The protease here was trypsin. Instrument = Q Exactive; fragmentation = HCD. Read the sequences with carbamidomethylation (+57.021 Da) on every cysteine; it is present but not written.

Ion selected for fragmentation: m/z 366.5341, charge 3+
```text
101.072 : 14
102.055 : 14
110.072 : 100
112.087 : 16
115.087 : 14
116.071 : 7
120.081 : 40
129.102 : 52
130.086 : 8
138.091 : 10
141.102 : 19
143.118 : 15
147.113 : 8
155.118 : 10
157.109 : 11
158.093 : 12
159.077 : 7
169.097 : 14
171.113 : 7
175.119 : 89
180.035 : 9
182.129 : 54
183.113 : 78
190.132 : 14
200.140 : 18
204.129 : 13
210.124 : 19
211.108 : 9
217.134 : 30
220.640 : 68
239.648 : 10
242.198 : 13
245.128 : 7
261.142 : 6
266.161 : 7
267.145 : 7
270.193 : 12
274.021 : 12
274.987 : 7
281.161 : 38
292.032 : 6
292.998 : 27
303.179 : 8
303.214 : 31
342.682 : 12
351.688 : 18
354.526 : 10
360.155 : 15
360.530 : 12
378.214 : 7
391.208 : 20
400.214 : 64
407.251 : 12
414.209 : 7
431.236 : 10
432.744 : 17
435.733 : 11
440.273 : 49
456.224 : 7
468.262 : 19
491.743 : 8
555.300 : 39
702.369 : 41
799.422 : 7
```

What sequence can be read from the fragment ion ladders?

Given a precursor m/z of 366.5341 and a charge of 3+, the neutral mass equals 1096.580 Da.

y series, read from the C-terminus, starting from water plus a proton (19.018):
y1 175.119: +156.101 = R
y2 303.214: +128.095 = K
y3 440.273: +137.059 = H
y4 555.300: +115.027 = D
y5 702.369: +147.069 = F
y6 799.422: +97.053 = P
Beyond the last y ion, up to the whole peptide (MH+): 298.17 = a stretch of undetermined residues

From these steps alone: [298.17 Da]PFDHKR.

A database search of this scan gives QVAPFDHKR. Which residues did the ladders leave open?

298.17: QVA, 298.164 by calculation
Its calculated mass is 1096.578 Da, and the precursor gives 1096.580.

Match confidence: 99%
Identified fragments: a1+ = 101.07, immonium H = 110.07, immonium R-NH3 = 112.09, immonium F = 120.08, int AP-CO = 141.10, int VA-CO = 143.12, y1-H2O+ = 157.11, y1-NH3+ = 158.09, int AP = 169.10, int VA = 171.11, y1+ = 175.12, a2+ = 200.14, b2-H2O+ = 210.12, b2-NH3+ = 211.11, int PF-CO = 217.13, y3++ = 220.64, int PF = 245.13, int HK = 266.16, y6+++ = 267.15, b3-H2O+ = 281.16, y2+ = 303.21, y5-H2O++ = 342.68, y5++ = 351.69, int PFD = 360.16, parent-H2O+++ = 360.53, b4-H2O+ = 378.21, y6-H2O++ = 391.21, y6++ = 400.21, y7++ = 435.73, y3+ = 440.27, y4+ = 555.30, y5+ = 702.37, y6+ = 799.42